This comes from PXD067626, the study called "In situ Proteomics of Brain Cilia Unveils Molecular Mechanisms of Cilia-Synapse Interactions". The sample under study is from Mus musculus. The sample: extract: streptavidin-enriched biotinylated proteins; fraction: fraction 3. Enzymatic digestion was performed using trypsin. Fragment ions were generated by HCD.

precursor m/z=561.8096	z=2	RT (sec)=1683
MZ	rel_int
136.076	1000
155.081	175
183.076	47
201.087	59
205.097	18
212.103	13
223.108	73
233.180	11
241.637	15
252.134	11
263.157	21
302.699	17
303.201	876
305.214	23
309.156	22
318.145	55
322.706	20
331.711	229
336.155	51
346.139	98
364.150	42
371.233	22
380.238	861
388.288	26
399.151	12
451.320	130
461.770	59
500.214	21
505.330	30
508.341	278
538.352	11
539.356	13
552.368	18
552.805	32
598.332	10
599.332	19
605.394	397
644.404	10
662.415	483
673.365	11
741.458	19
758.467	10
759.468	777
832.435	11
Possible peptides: {"(ac)-ASYPGPGK(tmtpro)": "99%"}
PTMs: acetylation on the N-terminus and a TMTpro tag on K8; Chemical formula: C45[13C]7H80N10[15N]2O15; Calculated monoisotopic mass: 1121.6042 Da; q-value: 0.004; Protein's organism: Mus musculus; Neutral mass: 1121.605 Da
Peaks accounted for: 136.076 -> Y immonium; 380.238 -> y5++; 759.468 -> y5+; 662.415 -> y4+; 605.394 -> y3+; 508.341 -> y2+; 331.711 -> y4++; 155.081 -> int. PG; 451.320 -> y1+; 346.139 -> b3-H2O+; 201.087 -> b2+; 461.770 -> y6++; 318.145 -> int. YPG; 336.155 -> a3+; 183.076 -> b2-H2O+; 364.150 -> b3+; 552.805 -> prec-H2O++; 305.214 -> whole tag; 309.156 -> int. PGPG; 500.214 -> b5-H2O+; 212.103 -> int. GPG; 252.134 -> int. PGP; 644.404 -> y4-H2O+